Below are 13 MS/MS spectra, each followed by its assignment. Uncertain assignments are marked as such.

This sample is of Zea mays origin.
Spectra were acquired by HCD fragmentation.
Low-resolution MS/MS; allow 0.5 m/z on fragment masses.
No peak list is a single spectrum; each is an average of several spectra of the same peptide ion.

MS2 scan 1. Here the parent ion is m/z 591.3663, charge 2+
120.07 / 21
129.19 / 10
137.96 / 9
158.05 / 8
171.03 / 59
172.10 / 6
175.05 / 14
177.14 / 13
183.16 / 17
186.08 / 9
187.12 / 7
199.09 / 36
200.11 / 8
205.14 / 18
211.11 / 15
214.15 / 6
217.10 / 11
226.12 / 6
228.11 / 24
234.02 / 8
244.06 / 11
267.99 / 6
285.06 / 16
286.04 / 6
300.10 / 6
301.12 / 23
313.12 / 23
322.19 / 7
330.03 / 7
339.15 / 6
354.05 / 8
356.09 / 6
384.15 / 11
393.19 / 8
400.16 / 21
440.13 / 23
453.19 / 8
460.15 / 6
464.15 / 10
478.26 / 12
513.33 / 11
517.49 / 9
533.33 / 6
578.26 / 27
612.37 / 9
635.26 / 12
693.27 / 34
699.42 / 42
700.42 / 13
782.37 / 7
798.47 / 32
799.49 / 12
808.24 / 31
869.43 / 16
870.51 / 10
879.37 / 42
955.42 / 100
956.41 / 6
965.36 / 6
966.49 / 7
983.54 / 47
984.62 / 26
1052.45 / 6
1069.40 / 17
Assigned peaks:
m/z 244.06: y2
m/z 301.12: y3
m/z 400.16: y4
m/z 513.33: y5
m/z 612.37: y6
m/z 699.42: y7
m/z 798.47: y8
m/z 869.43: y9
m/z 983.54: y10
m/z 199.09: b2
m/z 313.12: b3
m/z 384.15: b4
m/z 782.37: b8
m/z 226.12: y2-H2O
m/z 966.49: y10-NH3
m/z 171.03: a2
m/z 285.06: a3
m/z 356.09: a4
m/z 700.42: y7 iso1
m/z 799.49: y8 iso1
m/z 870.51: y9 iso1
m/z 984.62: y10 iso1
Peptide: VVNAVSVIVGPK - 99%
Intensity explained: 42%

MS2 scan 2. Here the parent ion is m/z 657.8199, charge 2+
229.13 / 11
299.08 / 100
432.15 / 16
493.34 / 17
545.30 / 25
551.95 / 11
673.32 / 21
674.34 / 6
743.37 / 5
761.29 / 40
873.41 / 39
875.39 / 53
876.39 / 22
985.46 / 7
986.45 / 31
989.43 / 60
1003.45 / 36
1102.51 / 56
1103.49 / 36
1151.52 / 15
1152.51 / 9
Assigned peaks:
m/z 432.15: y3
m/z 545.30: y4
m/z 673.32: y5
m/z 873.41: y7
m/z 1151.52: y9
m/z 743.37: y6-NH3
m/z 299.08: a2
m/z 674.34: y5 iso1
m/z 1152.51: y9 iso1
Peptide: YYDISQIEQR - 99%
Intensity explained: 38%

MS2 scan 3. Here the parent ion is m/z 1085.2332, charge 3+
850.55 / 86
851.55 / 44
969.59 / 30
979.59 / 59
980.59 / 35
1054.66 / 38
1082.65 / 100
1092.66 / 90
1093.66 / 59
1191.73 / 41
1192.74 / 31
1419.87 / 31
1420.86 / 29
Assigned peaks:
m/z 850.55: y8
m/z 979.59: y9
m/z 1092.66: y10
m/z 1191.73: y11
m/z 1419.87: y13
m/z 969.59: b9
m/z 1082.65: b10
m/z 851.55: y8 iso1
m/z 980.59: y9 iso1
m/z 1093.66: y10 iso1
m/z 1192.74: y11 iso1
m/z 1420.86: y13 iso1
Peptide: VVSDRNPSNLPWGELGIDLVIEGTGVFVDR - 90%
Intensity explained: 94%

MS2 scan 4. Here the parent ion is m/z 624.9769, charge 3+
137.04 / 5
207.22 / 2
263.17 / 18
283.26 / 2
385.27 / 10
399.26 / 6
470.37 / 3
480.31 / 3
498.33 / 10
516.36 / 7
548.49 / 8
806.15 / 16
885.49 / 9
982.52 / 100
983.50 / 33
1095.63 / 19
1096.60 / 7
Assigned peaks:
m/z 885.49: y7
m/z 982.52: y8
m/z 1095.63: y9
m/z 548.49: y9++
m/z 399.26: y10+++
m/z 806.15: y14++
m/z 263.17: b2
m/z 983.50: y8 iso1
m/z 1096.60: y9 iso1
Peptide: YVLDTSVLPHEPESMR - 90%
Intensity explained: 84%

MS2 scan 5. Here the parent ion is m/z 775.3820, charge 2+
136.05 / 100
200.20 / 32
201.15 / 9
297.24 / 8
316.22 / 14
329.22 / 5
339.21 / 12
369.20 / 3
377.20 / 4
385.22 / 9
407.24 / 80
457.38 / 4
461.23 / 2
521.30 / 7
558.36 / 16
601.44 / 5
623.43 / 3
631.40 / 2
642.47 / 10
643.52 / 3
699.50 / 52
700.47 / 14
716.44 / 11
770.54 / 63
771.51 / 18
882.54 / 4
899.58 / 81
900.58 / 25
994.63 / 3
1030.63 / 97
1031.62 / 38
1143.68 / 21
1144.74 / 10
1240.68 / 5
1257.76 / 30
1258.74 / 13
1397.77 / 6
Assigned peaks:
m/z 642.47: y6
m/z 699.50: y7
m/z 770.54: y8
m/z 899.58: y9
m/z 1030.63: y10
m/z 1143.68: y11
m/z 1257.76: y12
m/z 407.24: b3
m/z 200.20: y2-H2O
m/z 297.24: y3-H2O
m/z 882.54: y9-NH3
m/z 1240.68: y12-NH3
m/z 623.43: a5
m/z 643.52: y6 iso1
m/z 700.47: y7 iso1
m/z 771.51: y8 iso1
m/z 900.58: y9 iso1
m/z 1031.62: y10 iso1
m/z 1144.74: y11 iso1
m/z 1258.74: y12 iso1
Peptide: YENLMEAGVIDPAK - 99%
Intensity explained: 74%

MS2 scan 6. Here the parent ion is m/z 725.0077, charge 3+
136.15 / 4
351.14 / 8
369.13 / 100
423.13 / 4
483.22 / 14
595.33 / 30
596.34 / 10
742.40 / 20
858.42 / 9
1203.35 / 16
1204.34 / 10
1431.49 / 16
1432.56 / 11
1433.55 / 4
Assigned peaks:
m/z 369.13: y3
m/z 595.33: y5
m/z 742.40: y6
m/z 1203.35: b11
m/z 1431.49: b13
m/z 351.14: y3-H2O
m/z 596.34: y5 iso1
m/z 1204.34: b11 iso1
m/z 1432.56: b13 iso1
Peptide: WGELEEDDGGDLDFLLPPR - 90%
Intensity explained: 86%

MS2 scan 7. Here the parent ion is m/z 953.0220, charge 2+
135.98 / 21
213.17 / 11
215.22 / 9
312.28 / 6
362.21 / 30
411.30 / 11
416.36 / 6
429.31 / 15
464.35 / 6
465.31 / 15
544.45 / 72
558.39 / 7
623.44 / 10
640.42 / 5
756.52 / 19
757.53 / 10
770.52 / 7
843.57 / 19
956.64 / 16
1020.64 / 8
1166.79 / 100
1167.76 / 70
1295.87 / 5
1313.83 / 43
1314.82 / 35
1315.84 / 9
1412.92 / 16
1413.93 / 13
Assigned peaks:
m/z 544.45: y5
m/z 756.52: y7
m/z 843.57: y8
m/z 956.64: y9
m/z 1166.79: y11
m/z 1313.83: y12
m/z 1412.92: y13
m/z 429.31: y4-H2O
m/z 1295.87: y12-H2O
m/z 362.21: b3-H2O
m/z 465.31: a4
m/z 757.53: y7 iso1
m/z 1167.76: y11 iso1
m/z 1314.82: y12 iso1
m/z 1413.93: y13 iso1
Peptide: YSEIVFPILSPDPATKK - 90%
Intensity explained: 80%

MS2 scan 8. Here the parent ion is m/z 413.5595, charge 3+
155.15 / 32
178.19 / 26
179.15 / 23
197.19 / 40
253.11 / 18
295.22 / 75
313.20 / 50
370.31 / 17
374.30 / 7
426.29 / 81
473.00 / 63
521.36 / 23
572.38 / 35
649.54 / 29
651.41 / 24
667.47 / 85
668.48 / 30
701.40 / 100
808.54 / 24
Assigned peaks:
m/z 667.47: y5
m/z 572.38: b5
m/z 701.40: b6
m/z 521.36: y4-NH3
m/z 808.54: y7-NH3
m/z 668.48: y5 iso1
Peptide: YLHSAEILHR - 60%

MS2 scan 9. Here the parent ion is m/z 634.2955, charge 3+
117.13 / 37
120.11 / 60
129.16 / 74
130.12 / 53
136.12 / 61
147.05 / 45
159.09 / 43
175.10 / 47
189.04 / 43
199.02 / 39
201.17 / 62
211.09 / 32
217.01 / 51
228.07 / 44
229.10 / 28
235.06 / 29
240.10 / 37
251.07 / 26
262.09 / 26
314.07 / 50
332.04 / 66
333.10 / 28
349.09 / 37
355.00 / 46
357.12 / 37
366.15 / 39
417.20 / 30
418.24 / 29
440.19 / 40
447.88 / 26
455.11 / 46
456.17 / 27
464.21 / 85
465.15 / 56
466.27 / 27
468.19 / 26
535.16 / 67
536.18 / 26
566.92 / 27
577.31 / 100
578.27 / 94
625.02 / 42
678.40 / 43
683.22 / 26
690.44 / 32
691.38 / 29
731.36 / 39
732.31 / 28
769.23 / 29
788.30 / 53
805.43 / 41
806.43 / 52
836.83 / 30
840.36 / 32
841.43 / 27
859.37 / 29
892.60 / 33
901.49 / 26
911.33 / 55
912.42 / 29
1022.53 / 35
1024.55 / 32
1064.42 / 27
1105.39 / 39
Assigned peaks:
m/z 147.05: y1
m/z 262.09: y2
m/z 349.09: y3
m/z 535.16: y4
m/z 731.36: y6
m/z 788.30: y7
m/z 859.37: y8
m/z 1105.39: y10
m/z 678.40: y12++
m/z 836.83: y14++
m/z 901.49: y15++
m/z 683.22: b5
m/z 911.33: b7
m/z 201.17: a2
m/z 159.09: immonium W
m/z 536.18: y4 iso1
m/z 912.42: b7 iso1
Peptide: VQ[Deamidated]WMHIDMAGPVWSDK - 99%
Intensity explained: 25%

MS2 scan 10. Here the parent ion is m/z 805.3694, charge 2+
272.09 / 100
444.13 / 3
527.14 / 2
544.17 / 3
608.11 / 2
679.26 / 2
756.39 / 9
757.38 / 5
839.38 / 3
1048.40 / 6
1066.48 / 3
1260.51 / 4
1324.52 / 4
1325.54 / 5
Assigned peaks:
m/z 272.09: y2
m/z 444.13: y4
m/z 756.39: y8
m/z 1066.48: y10
m/z 1324.52: y12
m/z 544.17: b4
m/z 1048.40: y10-H2O
m/z 527.14: b4-NH3
m/z 679.26: a5
m/z 757.38: y8 iso1
Peptide: WVEEYM[Oxidation]GAALGDPR - 90%
Intensity explained: 91%

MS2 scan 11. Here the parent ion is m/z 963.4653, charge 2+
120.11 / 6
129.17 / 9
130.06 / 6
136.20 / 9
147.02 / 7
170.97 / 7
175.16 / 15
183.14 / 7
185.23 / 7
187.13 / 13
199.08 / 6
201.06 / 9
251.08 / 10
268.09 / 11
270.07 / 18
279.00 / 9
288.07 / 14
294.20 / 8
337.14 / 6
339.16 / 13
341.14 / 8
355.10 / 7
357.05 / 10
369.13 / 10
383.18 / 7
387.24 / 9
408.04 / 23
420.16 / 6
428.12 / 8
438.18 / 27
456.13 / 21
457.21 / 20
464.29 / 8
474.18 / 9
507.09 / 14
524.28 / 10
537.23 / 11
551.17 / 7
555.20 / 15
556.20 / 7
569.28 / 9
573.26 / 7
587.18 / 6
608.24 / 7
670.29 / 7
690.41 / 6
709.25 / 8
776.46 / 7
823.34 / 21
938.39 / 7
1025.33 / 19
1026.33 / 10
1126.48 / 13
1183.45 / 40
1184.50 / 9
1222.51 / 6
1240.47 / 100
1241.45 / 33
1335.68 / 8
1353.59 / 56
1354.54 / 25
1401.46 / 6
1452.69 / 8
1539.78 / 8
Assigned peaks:
m/z 175.16: y1
m/z 464.29: y4
m/z 551.17: y5
m/z 608.24: y6
m/z 709.25: y7
m/z 823.34: y8
m/z 938.39: y9
m/z 1025.33: y10
m/z 1126.48: y11
m/z 1183.45: y12
m/z 1240.47: y13
m/z 1353.59: y14
m/z 1452.69: y15
m/z 1539.78: y16
m/z 187.13: b2
m/z 387.24: b4
m/z 474.18: b5
m/z 573.26: b6
m/z 1222.51: y13-H2O
m/z 268.09: b3-H2O
m/z 369.13: b4-H2O
m/z 456.13: b5-H2O
m/z 555.20: b6-H2O
m/z 556.20: b6-H2O iso1
m/z 1026.33: y10 iso1
m/z 1184.50: y12 iso1
m/z 1241.45: y13 iso1
m/z 1354.54: y14 iso1
Peptide: VSVTSVLGGTSDNTGSSMAR - 99%
Intensity explained: 59%

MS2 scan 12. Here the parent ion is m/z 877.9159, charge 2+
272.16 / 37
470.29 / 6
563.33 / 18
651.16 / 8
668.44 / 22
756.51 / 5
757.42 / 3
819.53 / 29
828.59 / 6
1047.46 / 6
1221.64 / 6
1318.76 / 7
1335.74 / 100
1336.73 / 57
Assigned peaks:
m/z 272.16: y2
m/z 563.33: y4
m/z 819.53: y6
m/z 1335.74: y10
m/z 668.44: y10++
m/z 1221.64: y9-NH3
m/z 1318.76: y10-NH3
m/z 756.51: b6-NH3
m/z 1047.46: b8-NH3
m/z 757.42: b6-NH3 iso1
m/z 1336.73: y10 iso1
Peptide: YQQPQQYQQYQPR - 90%
Intensity explained: 94%

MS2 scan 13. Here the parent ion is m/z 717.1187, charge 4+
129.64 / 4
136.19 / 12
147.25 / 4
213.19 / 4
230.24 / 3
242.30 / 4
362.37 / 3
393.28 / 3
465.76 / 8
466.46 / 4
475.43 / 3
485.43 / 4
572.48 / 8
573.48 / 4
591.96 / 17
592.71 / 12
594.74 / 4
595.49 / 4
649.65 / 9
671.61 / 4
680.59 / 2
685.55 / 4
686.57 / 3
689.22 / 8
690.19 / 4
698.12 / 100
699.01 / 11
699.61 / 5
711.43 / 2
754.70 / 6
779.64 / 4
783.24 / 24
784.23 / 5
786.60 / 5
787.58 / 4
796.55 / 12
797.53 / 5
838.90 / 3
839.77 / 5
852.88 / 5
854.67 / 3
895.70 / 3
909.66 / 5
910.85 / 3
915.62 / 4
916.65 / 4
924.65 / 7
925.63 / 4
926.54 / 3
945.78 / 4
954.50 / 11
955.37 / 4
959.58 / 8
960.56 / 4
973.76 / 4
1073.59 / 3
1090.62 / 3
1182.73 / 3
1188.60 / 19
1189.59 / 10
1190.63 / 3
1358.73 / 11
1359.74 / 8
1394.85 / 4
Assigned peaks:
m/z 147.25: y1
m/z 362.37: y4
m/z 475.43: y5
m/z 671.61: y7
m/z 924.65: y9
m/z 1182.73: y12
m/z 591.96: y12++
m/z 649.65: y13++
m/z 1394.85: y14
m/z 698.12: y14++
m/z 754.70: y15++
m/z 783.24: y16++
m/z 839.77: y17++
m/z 954.50: y19++
m/z 796.55: b6
m/z 959.58: b7
m/z 1073.59: b8
m/z 1188.60: b9
m/z 1358.73: b11
m/z 230.24: y2-H2O
m/z 592.71: y18-H2O+++ or y18-NH3+++
m/z 136.19: immonium Y
m/z 797.53: b6 iso1
m/z 925.63: y9 iso1
m/z 960.56: b7 iso1
m/z 1189.59: b9 iso1
m/z 1359.74: b11 iso1
Peptide: VYRYDVYNDLGLPDSGNPRPVLGGTK - 99%
Intensity explained: 67%